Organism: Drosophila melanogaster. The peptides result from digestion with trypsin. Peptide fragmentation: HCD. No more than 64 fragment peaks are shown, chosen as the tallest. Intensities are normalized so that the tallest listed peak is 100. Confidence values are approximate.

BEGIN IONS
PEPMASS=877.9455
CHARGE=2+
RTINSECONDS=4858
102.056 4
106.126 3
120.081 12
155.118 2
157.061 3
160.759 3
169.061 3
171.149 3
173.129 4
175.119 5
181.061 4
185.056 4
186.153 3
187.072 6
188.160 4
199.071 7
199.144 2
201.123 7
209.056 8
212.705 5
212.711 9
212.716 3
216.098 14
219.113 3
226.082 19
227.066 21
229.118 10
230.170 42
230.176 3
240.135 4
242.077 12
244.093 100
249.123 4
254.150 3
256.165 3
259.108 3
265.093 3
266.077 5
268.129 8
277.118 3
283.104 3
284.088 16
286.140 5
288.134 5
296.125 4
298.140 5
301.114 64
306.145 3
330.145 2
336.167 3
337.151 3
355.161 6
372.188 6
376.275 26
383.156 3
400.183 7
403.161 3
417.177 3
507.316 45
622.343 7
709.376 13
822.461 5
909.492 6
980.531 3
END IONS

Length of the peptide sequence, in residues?
Peptide length = 14 residues.

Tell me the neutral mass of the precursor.
It is 1753.876 Da, since (m/z − 1.00728) × 2 gives that value.

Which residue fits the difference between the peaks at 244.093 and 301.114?
Observed 57.021, residue mass 57.021, matched to glycine (G).

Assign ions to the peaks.
102.056 immonium E, 120.081 immonium F, 169.061 EG-H2O internal, 171.149 VV-CO internal, 173.129 SL-CO internal, 187.072 EG internal, 199.144 VV internal, 201.123 SL internal, 216.098 a2, 219.113 FA internal, 226.082 b2-H2O, 227.066 b2-NH3, 229.118 VE internal, 230.170 tag ion, 244.093 b2, 249.123 EF-CO internal, 256.165 GVV internal, 259.108 EF-H2O internal, 268.129 EGV-H2O internal, 277.118 EF internal, 283.104 b3-H2O, 284.088 b3-NH3, 286.140 EGV internal, 288.134 FAS-H2O internal, 301.114 b3, 306.145 FAS internal, 372.188 a4, 376.275 y1, 383.156 b4-NH3, 400.183 b4, 507.316 y2, 622.343 y3, 709.376 y4, 822.461 y5, 909.492 y6, 980.531 y7

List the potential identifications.
NEGVVEFASLSDMK[TMT6plex]
Posterior probability: 99%

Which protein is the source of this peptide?
Serine-arginine protein 55 (B52, P26686), residues 157 to 170.